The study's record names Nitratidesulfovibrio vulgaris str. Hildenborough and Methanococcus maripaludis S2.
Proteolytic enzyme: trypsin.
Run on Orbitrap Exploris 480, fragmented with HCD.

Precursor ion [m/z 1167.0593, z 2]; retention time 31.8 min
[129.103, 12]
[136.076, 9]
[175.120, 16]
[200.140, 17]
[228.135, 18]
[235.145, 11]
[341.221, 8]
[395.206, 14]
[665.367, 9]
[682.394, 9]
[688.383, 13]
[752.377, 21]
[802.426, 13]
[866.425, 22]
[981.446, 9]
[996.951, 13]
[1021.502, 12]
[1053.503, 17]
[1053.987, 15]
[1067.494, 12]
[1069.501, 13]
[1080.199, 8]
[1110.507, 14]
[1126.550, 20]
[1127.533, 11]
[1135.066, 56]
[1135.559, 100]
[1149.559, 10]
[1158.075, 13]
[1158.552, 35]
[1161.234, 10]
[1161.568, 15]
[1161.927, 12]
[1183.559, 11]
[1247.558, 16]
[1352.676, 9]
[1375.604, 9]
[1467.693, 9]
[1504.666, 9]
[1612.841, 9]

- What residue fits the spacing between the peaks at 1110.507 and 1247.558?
  The observed gap, 137.051, agrees with the residue mass of histidine (H), 137.059.

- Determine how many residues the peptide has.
  Its length is 20 residues.

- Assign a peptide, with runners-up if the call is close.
  NLLGGNLFEQHEDNPM(+15.99)LGYR
Confidence: 99%
Next best: none

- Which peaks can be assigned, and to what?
  1135.559: parent-CH4SO++ isotope; 1135.066: parent-CH4SO++; 1158.552: parent-NH3++; 866.425: y7+; 752.377: y6+; 228.135: b2+; 1053.503: y18++; 200.140: a2+; 1247.558: y10+; 175.120: y1+; 1110.507: y9+; 395.206: y3+; 802.426: y7-CH4SO+; 1158.075: parent-H2O++; 688.383: y6-CH4SO+; 996.951: y17++; 1021.502: y18-CH4SO++; 1183.559: y10-CH4SO+; 665.367: b7-NH3+; 1375.604: y11+; 1352.676: b12+; 682.394: b7+; 1504.666: y12+; 1467.693: b13+; 981.446: y8+; 136.076: Imm-Y; 341.221: b3+